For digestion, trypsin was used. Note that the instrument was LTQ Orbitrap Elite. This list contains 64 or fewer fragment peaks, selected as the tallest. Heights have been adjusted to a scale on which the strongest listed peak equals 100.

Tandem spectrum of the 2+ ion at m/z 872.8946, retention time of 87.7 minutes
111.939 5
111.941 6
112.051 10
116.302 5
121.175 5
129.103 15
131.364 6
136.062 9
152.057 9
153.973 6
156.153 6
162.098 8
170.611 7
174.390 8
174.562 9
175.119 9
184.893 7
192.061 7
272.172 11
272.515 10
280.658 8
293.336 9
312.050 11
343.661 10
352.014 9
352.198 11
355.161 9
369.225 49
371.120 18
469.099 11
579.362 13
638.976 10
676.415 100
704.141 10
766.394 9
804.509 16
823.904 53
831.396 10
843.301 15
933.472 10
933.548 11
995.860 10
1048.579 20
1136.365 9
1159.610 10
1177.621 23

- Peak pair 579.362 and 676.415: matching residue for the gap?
  Peak-to-peak difference 97.053; matches proline (P), residue mass 97.053.

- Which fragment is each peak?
  y1: 175.119
y2: 272.172
y3-NH3: 352.198
y3: 369.225
b4-H3PO4: 371.120
b4: 469.099
y5: 579.362
y6: 676.415
y14-H3PO4++: 766.394
y7: 804.509
prec-H3PO4++: 823.904
b8-H3PO4: 843.301
y8: 933.548
y9: 1048.579
y10-H2O: 1159.610
y10: 1177.621

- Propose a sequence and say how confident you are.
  {"DAS[+79.9663]DVEDEKPPLPPR": 0.99}

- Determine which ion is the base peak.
  The peak at m/z 676.415 comes from y6, that is, the last 6 residues (PPLPPR), charge 1+.

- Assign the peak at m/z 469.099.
  The peak at m/z 469.099 is the ion b4, which here means the first 4 residues (DASD), charge 1+.

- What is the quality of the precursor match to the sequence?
  The calculated m/z comes out at 872.8931, for an error of +1.7 ppm.